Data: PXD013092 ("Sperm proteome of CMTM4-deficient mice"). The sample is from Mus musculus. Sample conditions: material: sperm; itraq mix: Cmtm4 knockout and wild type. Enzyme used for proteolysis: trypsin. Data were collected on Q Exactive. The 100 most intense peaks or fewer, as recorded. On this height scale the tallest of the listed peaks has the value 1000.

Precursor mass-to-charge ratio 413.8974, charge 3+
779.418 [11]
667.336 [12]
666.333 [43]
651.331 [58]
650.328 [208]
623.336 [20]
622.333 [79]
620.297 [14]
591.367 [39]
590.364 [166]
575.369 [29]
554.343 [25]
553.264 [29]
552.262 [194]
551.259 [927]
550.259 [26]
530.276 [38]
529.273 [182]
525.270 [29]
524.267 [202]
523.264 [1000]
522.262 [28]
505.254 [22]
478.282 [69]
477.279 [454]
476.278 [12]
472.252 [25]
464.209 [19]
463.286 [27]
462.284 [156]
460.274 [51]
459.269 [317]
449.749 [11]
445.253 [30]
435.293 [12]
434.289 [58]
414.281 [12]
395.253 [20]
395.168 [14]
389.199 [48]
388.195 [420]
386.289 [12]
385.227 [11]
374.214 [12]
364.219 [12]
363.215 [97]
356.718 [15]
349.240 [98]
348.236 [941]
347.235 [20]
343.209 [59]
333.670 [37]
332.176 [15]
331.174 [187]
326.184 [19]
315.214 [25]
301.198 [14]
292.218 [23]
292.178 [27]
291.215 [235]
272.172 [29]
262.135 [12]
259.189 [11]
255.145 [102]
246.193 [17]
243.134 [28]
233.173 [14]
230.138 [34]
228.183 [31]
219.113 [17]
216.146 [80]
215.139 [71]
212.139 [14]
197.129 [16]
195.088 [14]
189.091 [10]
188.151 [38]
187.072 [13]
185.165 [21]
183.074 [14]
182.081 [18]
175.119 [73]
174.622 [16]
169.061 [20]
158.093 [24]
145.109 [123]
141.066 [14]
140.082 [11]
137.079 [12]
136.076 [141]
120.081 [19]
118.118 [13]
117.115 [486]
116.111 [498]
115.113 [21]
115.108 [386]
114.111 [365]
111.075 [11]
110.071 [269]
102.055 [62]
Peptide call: [+144.1021]-ADGYVLEGK[+144.1021]
Probability correct: 99%
Close rivals: none
PTMs: an iTRAQ 4-plex tag on the N-terminus and an iTRAQ 4-plex tag on K9
Formula: C50[13C]6H90N12[15N]2O17
Calculated mass: 1238.6750 Da
Mass error: -3.8 ppm
Intensity explained: 81%
From protein: Small ribosomal subunit protein eS8 (Rps8, P62242)
Position in protein: 185-193
Fragment annotation:
102.055,imm(E)
114.111,reporter ion
115.108,reporter ion
115.113,reporter ion
116.111,reporter ion
117.115,reporter ion
118.118,reporter ion M+1
136.076,imm(Y)
137.079,imm(Y) M+1
145.109,whole tag
169.061,int. EG-H2O
174.622,y2++
187.072,int. EG
188.151,a1
215.139,int. LE-CO
216.146,b1
230.138,y3-H2O++
243.134,int. LE
291.215,y1
292.218,y1 M+1
331.174,b2
332.176,b2 M+1
348.236,y2
349.240,y2 M+1
388.195,b3
389.199,b3 M+1
459.269,y3-H2O
460.274,y3-H2O M+1
477.279,y3
478.282,y3 M+1
523.264,a4
524.267,a4 M+1
525.270,a4 M+2
551.259,b4
552.262,b4 M+1
553.264,b4 M+2
590.364,y4
591.367,y4 M+1
622.333,a5
623.336,a5 M+1
650.328,b5
651.331,b5 M+1